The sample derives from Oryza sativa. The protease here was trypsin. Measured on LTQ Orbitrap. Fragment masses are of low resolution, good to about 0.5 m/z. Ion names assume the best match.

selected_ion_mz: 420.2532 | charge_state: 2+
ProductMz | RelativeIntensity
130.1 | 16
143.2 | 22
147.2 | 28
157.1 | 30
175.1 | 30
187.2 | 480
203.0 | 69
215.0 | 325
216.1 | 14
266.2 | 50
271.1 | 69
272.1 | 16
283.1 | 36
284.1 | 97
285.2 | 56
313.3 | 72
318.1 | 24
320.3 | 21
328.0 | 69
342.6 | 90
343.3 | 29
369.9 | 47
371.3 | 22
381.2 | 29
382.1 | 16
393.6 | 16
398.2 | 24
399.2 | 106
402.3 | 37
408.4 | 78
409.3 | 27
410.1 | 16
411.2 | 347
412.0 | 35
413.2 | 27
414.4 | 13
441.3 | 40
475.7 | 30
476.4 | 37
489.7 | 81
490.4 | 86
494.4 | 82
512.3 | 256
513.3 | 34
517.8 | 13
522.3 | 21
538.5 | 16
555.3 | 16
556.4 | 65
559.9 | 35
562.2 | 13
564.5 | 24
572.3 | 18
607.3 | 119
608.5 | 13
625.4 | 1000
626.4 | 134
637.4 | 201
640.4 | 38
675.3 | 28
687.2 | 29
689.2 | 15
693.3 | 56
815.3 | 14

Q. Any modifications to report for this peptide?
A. None.

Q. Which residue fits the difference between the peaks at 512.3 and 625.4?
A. The residue matching the gap of 113.1 is leucine or isoleucine (L/I), residue mass 113.1.

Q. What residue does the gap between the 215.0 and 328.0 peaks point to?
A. For a gap of 113.0, the match is leucine or isoleucine (L/I), with residue mass 113.1.

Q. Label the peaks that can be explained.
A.
ion	m/z
y1	147.2
y2	284.1
y3	399.2
y4	512.3
y5	625.4
b2	215.0
b3	328.0
b4	441.3
b5	556.4
b6	693.3
y3-H2O	381.2
y4-H2O	494.4
y5-H2O	607.3
b6-H2O	675.3
a2	187.2
parent-H2O²⁺	411.2
y4+i	513.3
y5-H2O+i	608.5
y5+i	626.4

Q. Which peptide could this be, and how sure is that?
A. TLLIDHK, 0.99